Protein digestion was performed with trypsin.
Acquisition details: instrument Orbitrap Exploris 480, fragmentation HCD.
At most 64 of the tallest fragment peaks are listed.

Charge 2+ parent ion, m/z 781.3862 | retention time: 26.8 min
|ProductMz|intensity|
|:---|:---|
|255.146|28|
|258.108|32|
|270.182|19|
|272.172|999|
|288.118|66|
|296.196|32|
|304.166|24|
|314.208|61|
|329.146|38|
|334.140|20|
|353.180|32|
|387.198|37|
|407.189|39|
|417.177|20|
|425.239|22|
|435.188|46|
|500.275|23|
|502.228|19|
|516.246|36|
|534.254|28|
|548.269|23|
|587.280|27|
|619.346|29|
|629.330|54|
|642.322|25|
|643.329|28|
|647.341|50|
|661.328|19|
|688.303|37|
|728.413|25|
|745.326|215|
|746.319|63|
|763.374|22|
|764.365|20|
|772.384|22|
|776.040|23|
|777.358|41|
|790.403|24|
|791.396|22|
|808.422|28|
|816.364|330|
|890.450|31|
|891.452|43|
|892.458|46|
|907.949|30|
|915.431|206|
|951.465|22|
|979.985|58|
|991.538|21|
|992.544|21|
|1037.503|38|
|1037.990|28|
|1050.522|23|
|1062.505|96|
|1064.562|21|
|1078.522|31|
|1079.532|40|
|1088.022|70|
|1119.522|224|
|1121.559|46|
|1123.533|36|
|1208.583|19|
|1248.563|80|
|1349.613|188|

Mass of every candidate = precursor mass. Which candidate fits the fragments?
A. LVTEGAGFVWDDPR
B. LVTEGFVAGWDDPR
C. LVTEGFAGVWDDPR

Choice B, LVTEGFVAGWDDPR. A count of matched b and y ions gives 10 for A, 14 for B and 12 for C.

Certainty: 99%
Annotation:
mz,ion
255.146,y2-NH3
272.172,y2
288.118,int(TEG)
296.196,b3-H2O
304.166,int(GFV)
314.208,b3
334.140,int(EGF)
387.198,y3
425.239,b4-H2O
435.188,int(TEGF)
500.275,b5
502.228,y4
619.346,a6
629.330,b6-H2O
647.341,b6
688.303,y5
745.326,y6
772.384,p-H2O++
816.364,y7
915.431,y8
1062.505,y9
1119.522,y10
1248.563,y11
1349.613,y12